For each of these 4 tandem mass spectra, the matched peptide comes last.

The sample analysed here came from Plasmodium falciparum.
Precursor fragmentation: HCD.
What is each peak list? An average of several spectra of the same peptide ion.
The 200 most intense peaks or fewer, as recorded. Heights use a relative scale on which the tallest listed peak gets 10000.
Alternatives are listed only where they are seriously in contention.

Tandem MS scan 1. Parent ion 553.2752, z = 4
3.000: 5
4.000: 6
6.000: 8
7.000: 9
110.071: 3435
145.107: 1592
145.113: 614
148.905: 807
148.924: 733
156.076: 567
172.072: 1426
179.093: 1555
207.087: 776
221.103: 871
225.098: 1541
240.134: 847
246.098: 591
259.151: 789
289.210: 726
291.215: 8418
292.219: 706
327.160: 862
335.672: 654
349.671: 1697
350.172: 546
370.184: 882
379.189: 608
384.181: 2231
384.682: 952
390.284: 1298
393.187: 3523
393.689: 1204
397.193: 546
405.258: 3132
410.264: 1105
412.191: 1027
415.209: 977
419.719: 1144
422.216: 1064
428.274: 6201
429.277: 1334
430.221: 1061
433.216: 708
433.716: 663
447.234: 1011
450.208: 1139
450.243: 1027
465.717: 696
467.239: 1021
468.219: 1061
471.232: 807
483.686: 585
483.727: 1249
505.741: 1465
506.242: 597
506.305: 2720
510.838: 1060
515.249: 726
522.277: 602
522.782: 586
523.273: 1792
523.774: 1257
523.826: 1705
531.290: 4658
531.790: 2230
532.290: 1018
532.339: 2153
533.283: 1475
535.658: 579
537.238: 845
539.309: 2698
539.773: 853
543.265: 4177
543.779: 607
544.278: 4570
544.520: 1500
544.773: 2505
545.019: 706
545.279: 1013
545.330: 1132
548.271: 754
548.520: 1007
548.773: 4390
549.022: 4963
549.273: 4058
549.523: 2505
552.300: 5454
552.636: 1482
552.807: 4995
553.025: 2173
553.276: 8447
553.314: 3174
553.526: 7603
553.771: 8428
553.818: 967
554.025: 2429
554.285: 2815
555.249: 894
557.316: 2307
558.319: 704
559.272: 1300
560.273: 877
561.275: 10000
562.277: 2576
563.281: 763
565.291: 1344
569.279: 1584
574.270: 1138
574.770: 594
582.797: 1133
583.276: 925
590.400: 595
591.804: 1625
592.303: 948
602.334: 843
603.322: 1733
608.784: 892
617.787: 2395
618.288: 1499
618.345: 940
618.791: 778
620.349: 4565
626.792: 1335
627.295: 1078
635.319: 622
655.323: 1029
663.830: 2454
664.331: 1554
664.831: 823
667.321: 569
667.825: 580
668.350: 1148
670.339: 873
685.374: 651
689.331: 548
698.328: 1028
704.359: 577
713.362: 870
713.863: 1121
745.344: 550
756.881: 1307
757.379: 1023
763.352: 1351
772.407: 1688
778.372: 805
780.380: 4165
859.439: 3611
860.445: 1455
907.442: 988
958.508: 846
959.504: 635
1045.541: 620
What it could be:
- [+144.1021]-NSSQHSVGSHSVSSQEHK[+144.1021]: 0.99
Share of listed intensity explained: 59%
Bonds covered: 16 of 17
Ion assignments:
561.275  b4
553.276  p^4+
553.771  p^4+ 13C2
291.215  y1
553.526  p^4+ 13C
428.274  y2
549.022  p-NH3^4+
548.773  p-H2O^4+
543.265  b4-H2O
549.273  p-NH3^4+ 13C
859.439  y6
393.187  b6^2+
110.071  imm. H
539.309  y3-H2O
562.277  b4 13C
549.523  p-NH3^4+ 13C2
663.830  y11^2+
554.025  p^4+ 13C3
617.787  b11-H2O^2+
557.316  y3
384.181  b6-H2O^2+
523.273  y8^2+
349.671  b5^2+
772.407  y5
591.804  y9^2+
145.107  tag ion
664.331  y11^2+ 13C
225.098  int. HS
618.288  b11-H2O^2+ 13C
533.283  a4
505.741  b9-H2O^2+
860.445  y6 13C
763.352  b14^2+
626.792  b11^2+
429.277  y2 13C
756.881  y13^2+
523.774  y8^2+ 13C
393.689  b6^2+ 13C
668.350  y4-NH3
574.270  b10-H2O^2+
582.797  y9-H2O^2+
713.863  y12^2+ 13C
410.264  y2-H2O
627.295  b11^2+ 13C
430.221  y6^2+
655.323  y11-NH3^2+
698.328  b5
757.379  y13^2+ 13C
415.209  b3-H2O
384.682  b6-H2O^2+ 13C
592.303  y9^2+ 13C
583.276  b10^2+
670.339  a5
713.362  y12^2+
958.508  y7
664.831  y11^2+ 13C2
471.232  b8^2+
259.151  b1
618.791  b11-H2O^2+ 13C2
207.087  int. HS-H2O
563.281  b4 13C2
433.216  b3
292.219  y1 13C
558.319  y3 13C
685.374  y4
959.504  y7 13C
635.319  y10^2+
1045.541  y8
506.242  b9-H2O^2+ 13C
574.770  b10-H2O^2+ 13C
667.825  b12-H2O^2+ 13C
704.359  y12-H2O^2+
667.321  b12-H2O^2+
350.172  b5^2+ 13C

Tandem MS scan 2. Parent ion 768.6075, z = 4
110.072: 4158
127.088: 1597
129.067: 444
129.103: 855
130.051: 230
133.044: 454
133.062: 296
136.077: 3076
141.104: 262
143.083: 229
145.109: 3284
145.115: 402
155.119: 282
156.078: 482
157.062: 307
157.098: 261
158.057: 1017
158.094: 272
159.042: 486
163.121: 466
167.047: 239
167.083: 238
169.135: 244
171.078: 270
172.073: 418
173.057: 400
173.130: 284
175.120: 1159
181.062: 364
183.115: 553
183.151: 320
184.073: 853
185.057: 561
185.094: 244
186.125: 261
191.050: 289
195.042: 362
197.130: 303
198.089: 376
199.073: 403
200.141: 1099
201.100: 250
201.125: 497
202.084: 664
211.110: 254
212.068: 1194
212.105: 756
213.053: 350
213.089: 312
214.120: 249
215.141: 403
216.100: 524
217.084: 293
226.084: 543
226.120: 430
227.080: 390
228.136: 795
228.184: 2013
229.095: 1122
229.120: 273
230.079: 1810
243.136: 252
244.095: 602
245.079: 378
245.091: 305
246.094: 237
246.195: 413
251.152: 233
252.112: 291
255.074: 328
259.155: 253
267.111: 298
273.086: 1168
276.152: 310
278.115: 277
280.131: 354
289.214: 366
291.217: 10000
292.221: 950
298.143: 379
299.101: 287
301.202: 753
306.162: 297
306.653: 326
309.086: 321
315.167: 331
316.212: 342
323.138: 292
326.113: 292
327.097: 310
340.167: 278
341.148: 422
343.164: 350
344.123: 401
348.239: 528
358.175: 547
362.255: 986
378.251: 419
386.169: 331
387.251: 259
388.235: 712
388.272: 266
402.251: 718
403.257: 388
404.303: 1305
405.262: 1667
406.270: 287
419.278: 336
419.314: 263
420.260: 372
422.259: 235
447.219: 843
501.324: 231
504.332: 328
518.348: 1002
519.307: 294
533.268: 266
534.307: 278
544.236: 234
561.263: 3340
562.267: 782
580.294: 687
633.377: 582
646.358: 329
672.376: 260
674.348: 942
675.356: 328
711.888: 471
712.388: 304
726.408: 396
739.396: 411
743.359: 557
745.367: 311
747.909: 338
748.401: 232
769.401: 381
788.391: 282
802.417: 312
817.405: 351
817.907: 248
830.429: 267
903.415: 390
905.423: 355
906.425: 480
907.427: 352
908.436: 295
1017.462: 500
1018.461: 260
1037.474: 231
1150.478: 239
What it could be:
- [+144.1021]-MGNNINDNIEC[+57.0215]DDK[+144.1021]IEC[+57.0215]DDNIK[+144.1021]: 0.99
Share of listed intensity explained: 31%
Bonds covered: 14 of 21
Ion assignments:
291.217  y1
561.263  b4
145.109  tag ion
404.303  y2
518.348  y3
292.221  y1 13C
674.348  b5
447.219  b3
562.267  b4 13C
633.377  y4
1017.462  b8
711.888  y9^2+
133.044  imm. C(cam)
344.123  int. NDN
903.415  b7
343.164  int. IND
315.167  b2-H2O
646.358  a5
675.356  b5 13C
276.152  b1
712.388  y9^2+ 13C
788.391  b6
533.268  a4
1018.461  b8 13C
544.236  b4-NH3
748.401  y5
501.324  y3-NH3
1037.474  y7

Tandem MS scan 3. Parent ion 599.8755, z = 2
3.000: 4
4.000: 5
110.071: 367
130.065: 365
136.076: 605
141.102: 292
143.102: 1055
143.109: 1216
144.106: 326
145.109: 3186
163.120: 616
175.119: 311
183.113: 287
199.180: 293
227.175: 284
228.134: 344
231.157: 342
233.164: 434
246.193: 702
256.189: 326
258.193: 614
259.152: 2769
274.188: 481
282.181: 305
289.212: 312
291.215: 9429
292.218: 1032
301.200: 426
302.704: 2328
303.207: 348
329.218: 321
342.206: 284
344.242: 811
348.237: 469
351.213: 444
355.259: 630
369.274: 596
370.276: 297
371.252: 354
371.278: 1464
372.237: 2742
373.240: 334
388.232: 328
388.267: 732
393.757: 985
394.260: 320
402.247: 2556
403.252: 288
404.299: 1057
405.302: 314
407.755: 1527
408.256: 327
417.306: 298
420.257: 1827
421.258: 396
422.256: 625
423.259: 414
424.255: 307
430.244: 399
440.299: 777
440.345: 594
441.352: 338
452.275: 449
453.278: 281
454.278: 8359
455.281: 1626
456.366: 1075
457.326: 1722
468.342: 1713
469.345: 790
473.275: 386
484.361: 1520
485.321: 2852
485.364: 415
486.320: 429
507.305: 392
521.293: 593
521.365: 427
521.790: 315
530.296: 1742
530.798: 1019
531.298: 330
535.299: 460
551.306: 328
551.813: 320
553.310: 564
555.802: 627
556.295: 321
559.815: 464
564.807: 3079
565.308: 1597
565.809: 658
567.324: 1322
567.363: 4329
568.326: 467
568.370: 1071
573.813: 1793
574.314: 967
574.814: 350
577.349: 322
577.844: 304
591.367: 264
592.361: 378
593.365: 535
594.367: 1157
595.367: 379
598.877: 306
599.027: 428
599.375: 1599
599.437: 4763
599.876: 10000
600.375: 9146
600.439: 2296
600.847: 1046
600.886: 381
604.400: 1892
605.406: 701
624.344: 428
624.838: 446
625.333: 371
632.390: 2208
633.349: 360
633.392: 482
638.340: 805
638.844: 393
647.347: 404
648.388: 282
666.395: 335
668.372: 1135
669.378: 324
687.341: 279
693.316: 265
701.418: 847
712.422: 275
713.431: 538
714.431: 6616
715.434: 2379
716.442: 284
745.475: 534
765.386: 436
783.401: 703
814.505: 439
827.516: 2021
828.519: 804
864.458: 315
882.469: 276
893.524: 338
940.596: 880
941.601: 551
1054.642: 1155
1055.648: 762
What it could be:
- [+144.1021]-NLIFLYK[+144.1021]: 0.99
Share of listed intensity explained: 50%
Bonds covered: 6 of 6
Ion assignments:
599.876  p^2+
291.215  y1
600.375  p^2+ 13C
454.278  y2
714.431  y4
567.363  y3
145.109  tag ion
485.321  b3
259.152  b1
372.237  b2
715.434  y4 13C
632.390  b4
827.516  y5
604.400  a4
457.326  a3
455.281  y2 13C
568.370  y3 13C
292.218  y1 13C
940.596  y6
344.242  a2
828.519  y5 13C
605.406  a4 13C
136.076  imm. Y
941.601  y6 13C
745.475  b5
633.392  b4 13C
274.188  y1-NH3
486.320  b3 13C
600.886  p^2+ 13C2
231.157  a1
373.240  b2 13C
199.180  int. LI-CO
227.175  int. LI
716.442  y4 13C2
591.367  p-NH3^2+

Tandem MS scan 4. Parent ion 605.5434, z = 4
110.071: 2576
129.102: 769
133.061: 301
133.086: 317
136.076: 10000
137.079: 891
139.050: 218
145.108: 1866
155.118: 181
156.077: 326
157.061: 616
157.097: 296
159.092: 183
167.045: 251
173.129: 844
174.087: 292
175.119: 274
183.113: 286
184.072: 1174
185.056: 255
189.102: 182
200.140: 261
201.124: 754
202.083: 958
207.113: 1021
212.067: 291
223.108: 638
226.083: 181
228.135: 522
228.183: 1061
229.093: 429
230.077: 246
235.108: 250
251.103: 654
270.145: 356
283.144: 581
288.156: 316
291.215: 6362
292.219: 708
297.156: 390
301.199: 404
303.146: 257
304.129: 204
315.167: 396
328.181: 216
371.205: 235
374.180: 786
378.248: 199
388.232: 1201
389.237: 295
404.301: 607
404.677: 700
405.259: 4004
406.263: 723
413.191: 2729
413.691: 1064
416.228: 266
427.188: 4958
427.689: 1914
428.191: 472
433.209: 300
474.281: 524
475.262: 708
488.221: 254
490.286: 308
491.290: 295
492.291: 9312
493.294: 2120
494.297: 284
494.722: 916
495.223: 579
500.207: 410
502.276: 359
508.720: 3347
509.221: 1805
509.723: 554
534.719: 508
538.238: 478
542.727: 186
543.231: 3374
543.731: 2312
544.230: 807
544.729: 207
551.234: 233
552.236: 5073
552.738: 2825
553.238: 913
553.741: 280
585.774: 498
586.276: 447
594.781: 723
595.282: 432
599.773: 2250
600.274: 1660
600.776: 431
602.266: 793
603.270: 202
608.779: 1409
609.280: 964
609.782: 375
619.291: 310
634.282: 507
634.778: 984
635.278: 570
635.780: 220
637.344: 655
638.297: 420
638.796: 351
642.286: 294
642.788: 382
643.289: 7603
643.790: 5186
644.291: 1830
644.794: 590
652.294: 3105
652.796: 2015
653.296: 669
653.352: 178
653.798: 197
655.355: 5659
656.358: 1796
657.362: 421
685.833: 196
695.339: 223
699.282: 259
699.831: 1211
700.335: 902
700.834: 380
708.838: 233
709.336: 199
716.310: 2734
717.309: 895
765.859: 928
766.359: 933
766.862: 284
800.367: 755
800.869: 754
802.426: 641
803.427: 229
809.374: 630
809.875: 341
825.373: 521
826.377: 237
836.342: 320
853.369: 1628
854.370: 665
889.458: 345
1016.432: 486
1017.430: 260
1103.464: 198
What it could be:
- [+144.1021]-NDNNNHYSLSINSFYSNK[+144.1021]: 0.99
Share of listed intensity explained: 85%
Bonds covered: 16 of 17
Organism: Plasmodium falciparum
Ion assignments:
136.076  imm. Y
492.291  y3
643.289  b10-H2O^2+
291.215  y1
655.355  y4
643.790  b10-H2O^2+ 13C
552.236  b8^2+
427.188  b6^2+
405.259  y2
543.231  b8-H2O^2+
508.720  b7^2+
652.294  b10^2+
552.738  b8^2+ 13C
716.310  b5
110.071  imm. H
543.731  b8-H2O^2+ 13C
599.773  b9-H2O^2+
493.294  y3 13C
652.796  b10^2+ 13C
427.689  b6^2+ 13C
145.108  tag ion
644.291  b10-H2O^2+ 13C2
509.221  b7^2+ 13C
656.358  y4 13C
600.274  b9-H2O^2+ 13C
853.369  b6
608.779  b9^2+
699.831  b11-H2O^2+
388.232  y2-NH3
184.072  int. NS-H2O
207.113  int. SF-CO
609.280  b9^2+ 13C
202.083  int. NS
766.359  b12^2+ 13C
765.859  b12^2+
553.238  b8^2+ 13C2
700.335  b11-H2O^2+ 13C
717.309  b5 13C
137.079  imm. Y 13C
173.129  int. SL-CO
544.230  b8-H2O^2+ 13C2
602.266  b4
374.180  b2
800.367  b13-H2O^2+
201.124  int. SL
800.869  b13-H2O^2+ 13C
406.263  y2 13C
292.219  y1 13C
475.262  y3-NH3
653.296  b10^2+ 13C2
854.370  b6 13C
637.344  y4-H2O
251.103  int. YS
802.426  y5
223.108  int. YS-CO
809.374  b13^2+
644.794  b10-H2O^2+ 13C3
509.723  b7^2+ 13C2
474.281  y3-H2O
228.135  int. IN
825.373  a6
1016.432  b7
428.191  b6^2+ 13C2
600.776  b9-H2O^2+ 13C2
229.093  int. NN
657.362  y4 13C2
500.207  b7-NH3^2+
315.167  int. SIN
297.156  int. SIN-H2O
700.834  b11-H2O^2+ 13C2
609.782  b9^2+ 13C2
270.145  int. SLS-H2O
889.458  y6
809.875  b13^2+ 13C
836.342  b6-NH3
288.156  int. SLS
389.237  y2-NH3 13C
174.087  int. NS-CO
183.113  int. SL-H2O
766.862  b12^2+ 13C2
494.297  y3 13C2
553.741  b8^2+ 13C3
200.140  int. IN-CO
1017.430  b7 13C
699.282  b5-NH3
488.221  b3
235.108  int. SF
230.077  int. DN
826.377  a6 13C
708.838  b11^2+
803.427  y5 13C
328.181  y4^2+
544.729  b8-H2O^2+ 13C3
603.270  b4 13C
709.336  b11^2+ 13C
1103.464  b8
653.798  b10^2+ 13C3